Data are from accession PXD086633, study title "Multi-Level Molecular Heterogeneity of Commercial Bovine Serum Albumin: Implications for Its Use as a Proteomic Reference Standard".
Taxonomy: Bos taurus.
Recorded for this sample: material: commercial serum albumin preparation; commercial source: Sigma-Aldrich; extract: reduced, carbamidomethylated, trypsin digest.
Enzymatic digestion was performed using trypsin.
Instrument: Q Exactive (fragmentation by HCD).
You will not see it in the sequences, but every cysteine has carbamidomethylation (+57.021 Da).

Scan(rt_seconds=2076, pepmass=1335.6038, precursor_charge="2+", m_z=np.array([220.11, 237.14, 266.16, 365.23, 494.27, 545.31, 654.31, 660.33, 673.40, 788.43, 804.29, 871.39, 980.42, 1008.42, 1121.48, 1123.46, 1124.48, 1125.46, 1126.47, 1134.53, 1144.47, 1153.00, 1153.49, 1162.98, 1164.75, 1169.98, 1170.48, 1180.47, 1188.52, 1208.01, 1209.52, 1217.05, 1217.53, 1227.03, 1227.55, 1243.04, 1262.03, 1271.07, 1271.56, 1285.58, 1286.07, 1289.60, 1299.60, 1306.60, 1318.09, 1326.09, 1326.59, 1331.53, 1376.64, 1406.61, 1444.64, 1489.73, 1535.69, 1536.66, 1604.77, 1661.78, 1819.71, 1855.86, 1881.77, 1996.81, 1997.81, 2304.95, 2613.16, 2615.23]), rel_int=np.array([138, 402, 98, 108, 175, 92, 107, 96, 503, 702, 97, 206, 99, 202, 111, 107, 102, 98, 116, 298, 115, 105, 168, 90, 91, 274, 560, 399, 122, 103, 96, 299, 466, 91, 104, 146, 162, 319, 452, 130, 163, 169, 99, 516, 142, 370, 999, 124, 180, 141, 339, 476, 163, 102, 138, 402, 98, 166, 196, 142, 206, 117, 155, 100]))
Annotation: -
First choice: not identified
Neutral mass: 2669.193 Da